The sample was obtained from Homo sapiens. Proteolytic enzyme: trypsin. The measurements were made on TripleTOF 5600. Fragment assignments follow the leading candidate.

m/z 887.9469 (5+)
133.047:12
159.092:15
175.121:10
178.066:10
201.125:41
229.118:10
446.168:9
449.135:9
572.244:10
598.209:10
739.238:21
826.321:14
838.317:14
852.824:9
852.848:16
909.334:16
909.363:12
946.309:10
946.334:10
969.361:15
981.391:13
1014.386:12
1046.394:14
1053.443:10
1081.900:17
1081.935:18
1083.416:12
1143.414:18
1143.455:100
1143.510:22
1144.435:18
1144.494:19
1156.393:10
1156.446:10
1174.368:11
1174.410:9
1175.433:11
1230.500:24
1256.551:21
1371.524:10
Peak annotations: y1 +R 175.121, y5 739.238, y6 +V 838.317, y7 +A 909.363, y8 +H 1046.394, y9 +P 1143.455, y9^2 572.244, y10 +L 1256.551, y13^2 +C[+57.0215]C[+57.0215]Q 852.848, y15^2 +WA 981.391, y17^2 +GS 1053.443, y18^2 +G 1081.935, y21^2 +PSL 1230.500, b2 +DI 229.118, b4 +GC[+57.0215] 446.168, b7 +DQH 826.321, b9 +TS 1014.386, b10 +C[+57.0215] 1174.410, b10-H2O 1156.393, a2 201.125, imm W 159.092
First choice: DIGC[+57.0215]DQHTSC[+57.0215]PVGQTC[+57.0215]C[+57.0215]PSLGGSWAC[+57.0215]C[+57.0215]QLPHAVC[+57.0215]C[+57.0215]EDR
How sure: fairly high
Chemical formula: C175H271N57O63S8
Monoisotopic mass: 4434.7520 Da
Error: -12.1 ppm
Protein: Progranulin (GRN, P28799)
Residues: 441-478
Taxon: Homo sapiens
Measured neutral mass: 4434.698 Da
Order not shown by the fragments: D1-I2, G3-C4, D5-H7, T8-S9, P11-C17, P18-L20, G22-S23, W24-A25, C26-Q28, C34-D37